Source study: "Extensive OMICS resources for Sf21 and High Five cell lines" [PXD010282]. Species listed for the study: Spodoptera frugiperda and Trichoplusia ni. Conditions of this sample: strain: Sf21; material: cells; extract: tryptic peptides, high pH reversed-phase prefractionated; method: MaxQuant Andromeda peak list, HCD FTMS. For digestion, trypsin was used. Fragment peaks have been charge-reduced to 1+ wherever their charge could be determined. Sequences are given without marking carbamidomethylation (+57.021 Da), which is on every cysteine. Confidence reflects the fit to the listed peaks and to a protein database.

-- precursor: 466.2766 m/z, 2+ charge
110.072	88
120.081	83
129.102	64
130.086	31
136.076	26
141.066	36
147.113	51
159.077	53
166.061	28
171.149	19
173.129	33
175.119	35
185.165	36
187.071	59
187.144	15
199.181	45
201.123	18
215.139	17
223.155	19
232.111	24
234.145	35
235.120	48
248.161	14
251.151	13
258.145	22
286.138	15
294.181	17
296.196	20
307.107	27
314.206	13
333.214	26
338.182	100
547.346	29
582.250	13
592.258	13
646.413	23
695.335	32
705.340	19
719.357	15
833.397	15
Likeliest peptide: GEVVTIVSK
Confidence: near certain, 99%
Modified residues: none; Error: +0.1 ppm; Cleavages seen: 6 of 8; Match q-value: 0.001; Observed mass: 930.539 Da; Order taken from the database: G1-E2, T5-I6
Fragment annotation: 129.102 [y1-H2O], 130.086 [y1-NH3], 147.113 [y1], 159.077 [a2], 187.071 [b2], 215.139 [y4-NH3(2+)], 234.145 [y2], 258.145 [a3], 286.138 [b3], 296.196 [int(VTI-H2O)], 314.206 [int(VTI)], 333.214 [y3], 547.346 [y5], 646.413 [y6]